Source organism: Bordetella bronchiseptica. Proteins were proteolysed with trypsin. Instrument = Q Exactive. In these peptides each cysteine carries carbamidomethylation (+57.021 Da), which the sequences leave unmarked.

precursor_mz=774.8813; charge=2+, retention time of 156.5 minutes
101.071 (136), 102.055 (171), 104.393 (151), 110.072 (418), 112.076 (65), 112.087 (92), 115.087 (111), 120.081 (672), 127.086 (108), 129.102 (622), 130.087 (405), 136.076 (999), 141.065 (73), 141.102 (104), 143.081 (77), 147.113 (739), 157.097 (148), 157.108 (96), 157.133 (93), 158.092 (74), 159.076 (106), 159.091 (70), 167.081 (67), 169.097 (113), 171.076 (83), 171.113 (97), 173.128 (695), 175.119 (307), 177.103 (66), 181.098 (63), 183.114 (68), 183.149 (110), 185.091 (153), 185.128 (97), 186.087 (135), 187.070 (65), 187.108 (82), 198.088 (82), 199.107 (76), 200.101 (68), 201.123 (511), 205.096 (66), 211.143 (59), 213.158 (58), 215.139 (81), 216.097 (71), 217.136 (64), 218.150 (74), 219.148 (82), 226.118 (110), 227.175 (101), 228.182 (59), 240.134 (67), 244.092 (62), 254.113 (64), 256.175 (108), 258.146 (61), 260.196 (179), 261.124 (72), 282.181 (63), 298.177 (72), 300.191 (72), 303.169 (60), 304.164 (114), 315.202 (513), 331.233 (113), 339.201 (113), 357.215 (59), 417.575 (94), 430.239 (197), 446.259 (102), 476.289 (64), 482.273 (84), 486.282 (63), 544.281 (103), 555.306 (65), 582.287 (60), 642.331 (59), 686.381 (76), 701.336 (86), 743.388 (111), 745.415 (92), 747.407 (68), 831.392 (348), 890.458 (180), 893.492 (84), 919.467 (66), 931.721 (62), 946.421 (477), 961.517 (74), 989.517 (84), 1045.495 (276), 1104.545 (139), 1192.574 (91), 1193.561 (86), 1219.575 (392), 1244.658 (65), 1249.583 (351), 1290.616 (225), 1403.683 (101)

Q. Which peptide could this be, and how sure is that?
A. SLVGFVDGTENPTGR (confidence 0.90)

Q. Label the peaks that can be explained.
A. 102.055 imm. E; 112.087 imm. R-NH3; 120.081 imm. F; 157.108 y(1)-H2O; 158.092 y(1)-NH3; 173.128 a(2); 175.119 y(1); 183.114 b(2)-H2O; 201.123 b(2); 282.181 b(3)-H2O; 300.191 b(3); 304.164 int(VGF); 339.201 b(4)-H2O; 357.215 b(4); 430.239 y(4); 544.281 y(5); 831.392 y(8); 946.421 y(9); 1045.495 y(10); 1192.574 y(11); 1249.583 y(12)
Likely interfering peptide: RVPAMSTFVDDALK/2 at m/z 775.41, with 147.113 y(1); 256.175 b(2); 260.196 y(2); 331.233 y(3); 446.259 y(4); 555.306 b(5); 743.388 b(7); 890.458 b(8); 989.517 b(9); 1104.545 b(10); 1219.575 b(11); 1290.616 b(12)